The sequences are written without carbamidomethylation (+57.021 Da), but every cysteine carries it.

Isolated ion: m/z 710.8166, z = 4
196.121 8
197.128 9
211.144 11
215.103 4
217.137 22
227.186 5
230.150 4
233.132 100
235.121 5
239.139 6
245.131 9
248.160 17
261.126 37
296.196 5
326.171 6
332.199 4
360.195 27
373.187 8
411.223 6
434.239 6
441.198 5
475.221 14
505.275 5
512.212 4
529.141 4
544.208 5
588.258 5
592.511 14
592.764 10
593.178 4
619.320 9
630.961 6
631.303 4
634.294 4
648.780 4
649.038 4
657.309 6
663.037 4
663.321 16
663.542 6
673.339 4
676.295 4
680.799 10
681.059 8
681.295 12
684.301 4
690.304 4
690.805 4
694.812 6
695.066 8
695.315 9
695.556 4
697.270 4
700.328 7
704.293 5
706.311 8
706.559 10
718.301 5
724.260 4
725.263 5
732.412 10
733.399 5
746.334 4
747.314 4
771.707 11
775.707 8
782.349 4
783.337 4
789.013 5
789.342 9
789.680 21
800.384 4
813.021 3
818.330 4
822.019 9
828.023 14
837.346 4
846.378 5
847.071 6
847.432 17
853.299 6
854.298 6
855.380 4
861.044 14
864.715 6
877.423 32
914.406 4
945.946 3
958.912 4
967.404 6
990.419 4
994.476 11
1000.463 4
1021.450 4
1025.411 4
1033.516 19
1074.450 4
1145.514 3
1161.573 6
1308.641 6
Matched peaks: y2 = 248.160, y3 = 434.239, y4 = 505.275, y5 = 619.320, y6 = 732.412, y7 = 847.432, y8 = 1033.516, y9 = 1161.573, y10 = 1308.641, y14++ = 877.423, y15++ = 945.946, y15+++ = 630.961, y16++ = 994.476, y16+++ = 663.321, y19+++ = 789.342, b2 = 261.126, b3 = 360.195, b4 = 475.221, b7 = 853.299, b9++ = 544.208, y2-H2O = 230.150, b2-CH4SO = 197.128, b3-CH4SO = 296.196, b4-CH4SO = 411.223, a2 = 233.132, a3 = 332.199, precursor-CH4SO++++ = 694.812, precursor-H2O++++ = 706.311, precursor-NH3++++ = 706.559, int VD = 215.103, int PH = 235.121, precursor-CH4SO++++ iso1 = 695.066, precursor-CH4SO++++ iso2 = 695.315, y19+++ iso1 = 789.680, b7 iso1 = 854.298
Matches:
#1 M[Oxidation]IVDPVEPHGEMKFQWDLNAWTK with an iron(III) ion in place of three protons (+52.911 Da); the site is not settled (strong, 90%)
Observed mass: 2839.237 Da

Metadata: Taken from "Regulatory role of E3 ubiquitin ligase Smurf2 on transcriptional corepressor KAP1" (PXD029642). Sampled organism(s): Homo sapiens. Experimental condition: strain: HEK293T; material: cells; genotype: FLAG-KAP1 overexpression. Enzymatic digestion was performed using trypsin. Recorded with HCD fragmentation (instrument: Q Exactive).